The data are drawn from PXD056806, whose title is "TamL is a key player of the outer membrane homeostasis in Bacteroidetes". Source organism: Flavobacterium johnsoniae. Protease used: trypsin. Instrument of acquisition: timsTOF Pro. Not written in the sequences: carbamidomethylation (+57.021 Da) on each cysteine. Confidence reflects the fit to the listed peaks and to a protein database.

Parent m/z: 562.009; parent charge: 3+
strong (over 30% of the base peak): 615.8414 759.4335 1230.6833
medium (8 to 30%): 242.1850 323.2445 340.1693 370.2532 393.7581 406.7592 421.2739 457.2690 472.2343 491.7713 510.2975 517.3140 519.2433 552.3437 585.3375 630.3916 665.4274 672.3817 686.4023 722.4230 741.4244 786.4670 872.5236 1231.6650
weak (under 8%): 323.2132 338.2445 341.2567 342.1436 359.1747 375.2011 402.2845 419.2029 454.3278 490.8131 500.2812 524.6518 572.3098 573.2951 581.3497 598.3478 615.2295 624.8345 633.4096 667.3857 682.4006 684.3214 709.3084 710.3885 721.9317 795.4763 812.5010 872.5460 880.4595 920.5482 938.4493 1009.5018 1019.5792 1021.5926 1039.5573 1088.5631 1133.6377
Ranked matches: {"IKVIPNFIELDKVR": "almost certain, 99%"}
Modifications: none | Monoisotopic mass: 1683.0083 Da | Explained intensity: 56% | Backbone bonds with an ion: 10 of 13 | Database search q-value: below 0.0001 | Protein match: N-acetyl-alpha-D-glucosaminyl L-malate synthase BshA (SAMN05444388_10250, A0A1M5IEC5) | Organism: Flavobacterium johnsoniae | Order taken from the database: I1-K2, K12-R14
Assignments:
242.1850  b_2
323.2445  b_3-H2O
341.2567  b_3
375.2011  internal NFI
402.2845  y_3
406.7592  b_7++
500.2812  y_4-NH3
510.2975  y_8++
517.3140  y_4
615.8414  y_10++
630.3916  y_5
665.4274  b_6
672.3817  y_11++
721.9317  y_12++
741.4244  y_6-H2O
759.4335  y_6
795.4763  b_7-NH3
812.5010  b_7
872.5236  y_7
1019.5792  y_8
1133.6377  y_9
1230.6833  y_10